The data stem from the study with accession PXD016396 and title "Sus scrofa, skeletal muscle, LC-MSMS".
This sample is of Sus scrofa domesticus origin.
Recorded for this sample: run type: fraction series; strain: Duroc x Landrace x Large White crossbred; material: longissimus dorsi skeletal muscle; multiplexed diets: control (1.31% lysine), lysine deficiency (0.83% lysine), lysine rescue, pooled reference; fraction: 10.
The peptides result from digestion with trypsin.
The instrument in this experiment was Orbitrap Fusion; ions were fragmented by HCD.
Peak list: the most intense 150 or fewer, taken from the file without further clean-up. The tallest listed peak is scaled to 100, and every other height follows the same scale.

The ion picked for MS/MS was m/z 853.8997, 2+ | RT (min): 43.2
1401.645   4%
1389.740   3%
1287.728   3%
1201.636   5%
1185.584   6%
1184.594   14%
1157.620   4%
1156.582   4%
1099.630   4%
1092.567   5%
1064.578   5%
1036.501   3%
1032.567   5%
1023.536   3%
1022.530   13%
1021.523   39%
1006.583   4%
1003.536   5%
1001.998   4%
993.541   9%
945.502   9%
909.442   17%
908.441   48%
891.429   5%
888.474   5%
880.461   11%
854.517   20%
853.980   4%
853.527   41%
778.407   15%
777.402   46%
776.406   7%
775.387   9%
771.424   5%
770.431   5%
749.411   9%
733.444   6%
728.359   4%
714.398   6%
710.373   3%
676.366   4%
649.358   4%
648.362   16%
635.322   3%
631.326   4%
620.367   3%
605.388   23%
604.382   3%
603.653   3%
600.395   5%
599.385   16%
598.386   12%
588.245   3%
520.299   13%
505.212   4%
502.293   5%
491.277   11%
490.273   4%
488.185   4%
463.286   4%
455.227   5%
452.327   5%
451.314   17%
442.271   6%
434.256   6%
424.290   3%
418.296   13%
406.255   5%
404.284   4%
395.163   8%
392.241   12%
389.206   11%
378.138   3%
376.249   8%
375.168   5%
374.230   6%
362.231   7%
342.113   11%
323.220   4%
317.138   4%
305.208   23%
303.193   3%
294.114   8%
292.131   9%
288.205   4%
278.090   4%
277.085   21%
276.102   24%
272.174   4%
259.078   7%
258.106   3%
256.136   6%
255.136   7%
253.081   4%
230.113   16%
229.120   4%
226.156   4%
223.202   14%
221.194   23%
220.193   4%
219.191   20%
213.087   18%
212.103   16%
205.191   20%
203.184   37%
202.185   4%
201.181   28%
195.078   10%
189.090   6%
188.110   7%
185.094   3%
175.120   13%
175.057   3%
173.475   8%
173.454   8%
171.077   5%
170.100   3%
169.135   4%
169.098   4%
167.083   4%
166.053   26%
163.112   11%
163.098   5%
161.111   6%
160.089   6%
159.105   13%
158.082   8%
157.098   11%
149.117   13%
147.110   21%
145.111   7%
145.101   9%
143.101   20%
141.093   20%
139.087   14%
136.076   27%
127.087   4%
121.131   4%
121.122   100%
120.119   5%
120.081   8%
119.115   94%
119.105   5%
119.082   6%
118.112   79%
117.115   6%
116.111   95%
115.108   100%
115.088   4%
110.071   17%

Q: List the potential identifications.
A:
1. (itraq8)-SQQEMLYQTQM(ox) (confidence 99%)

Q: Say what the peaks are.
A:
- reporter, 115.108
- reporter, 116.111
- reporter, 117.115
- reporter, 118.112
- reporter, 119.105
- reporter, 119.115
- reporter, 120.119
- reporter, 121.122
- immonium Y, 136.076
- y1, 166.053
- y2-CH4SO, 230.113
- y2-H2O, 276.102
- y2-NH3, 277.085
- y2-NH3 iso1, 278.090
- y2, 294.114
- y3-NH3, 378.138
- b1, 392.241
- y3, 395.163
- b2-H2O, 502.293
- y4-H2O, 505.212
- b2, 520.299
- a3, 620.367
- b3-NH3, 631.326
- b3, 648.362
- a4, 749.411
- b4, 777.402
- b4 iso1, 778.407
- b5-NH3, 891.429
- b5, 908.441
- b5 iso1, 909.442
- b6-H2O, 1003.536
- b6, 1021.523
- b6 iso1, 1022.530
- b6 iso2, 1023.536
- b7, 1184.594